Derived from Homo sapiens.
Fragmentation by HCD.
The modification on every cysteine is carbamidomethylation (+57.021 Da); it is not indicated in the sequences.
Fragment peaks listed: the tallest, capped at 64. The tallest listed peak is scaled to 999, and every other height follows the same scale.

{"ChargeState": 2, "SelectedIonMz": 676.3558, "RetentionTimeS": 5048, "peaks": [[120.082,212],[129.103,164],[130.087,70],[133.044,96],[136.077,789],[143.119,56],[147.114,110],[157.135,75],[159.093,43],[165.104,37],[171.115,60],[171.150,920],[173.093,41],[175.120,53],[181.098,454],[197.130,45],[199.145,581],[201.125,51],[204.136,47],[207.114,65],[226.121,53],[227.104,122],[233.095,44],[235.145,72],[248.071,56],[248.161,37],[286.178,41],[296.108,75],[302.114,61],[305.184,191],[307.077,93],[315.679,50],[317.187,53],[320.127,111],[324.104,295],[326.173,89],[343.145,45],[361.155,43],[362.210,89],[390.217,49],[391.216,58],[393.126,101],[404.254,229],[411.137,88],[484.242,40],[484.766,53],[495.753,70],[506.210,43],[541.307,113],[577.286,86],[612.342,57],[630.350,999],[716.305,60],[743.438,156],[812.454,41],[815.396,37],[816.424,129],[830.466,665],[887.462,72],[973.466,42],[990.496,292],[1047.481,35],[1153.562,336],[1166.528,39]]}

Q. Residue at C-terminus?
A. Lysine (K).

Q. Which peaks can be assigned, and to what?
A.
147.114 y1
248.161 y2
305.184 y3
404.254 y4
630.350 y6
315.679 y6^2
743.438 y7
830.466 y8
990.496 y9
495.753 y9^2
1153.562 y10
577.286 y10^2
199.145 b2
362.210 b3
129.103 y1-18
130.087 y1-17
612.342 y6-18
812.454 y8-18
973.466 y9-17
171.150 a2
201.125 int(SL)
227.104 int(PE)
248.071 int(CS)
296.108 int(YC-28)
324.104 int(YC)
326.173 int(PEV)
343.145 int(CSL-18)
361.155 int(CSL)
393.126 int(YCS-18)
411.137 int(YCS)
484.242 int(PEVGT)
133.044 imm(C(cam))
136.077 imm(Y)

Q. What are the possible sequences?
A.
  VVYCSLPEVGTK (0.99)

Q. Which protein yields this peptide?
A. Glycine cleavage system H protein, mitochondrial (GCSH, P23434), residues 82 to 93.

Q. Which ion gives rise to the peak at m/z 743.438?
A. The peak at m/z 743.438 is the ion y7, which here means the last 7 residues (LPEVGTK), charge 1+.

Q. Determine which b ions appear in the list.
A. b2 and b3.

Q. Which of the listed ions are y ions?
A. y1, y2, y3, y4, y6, y7, y8, y9 and y10.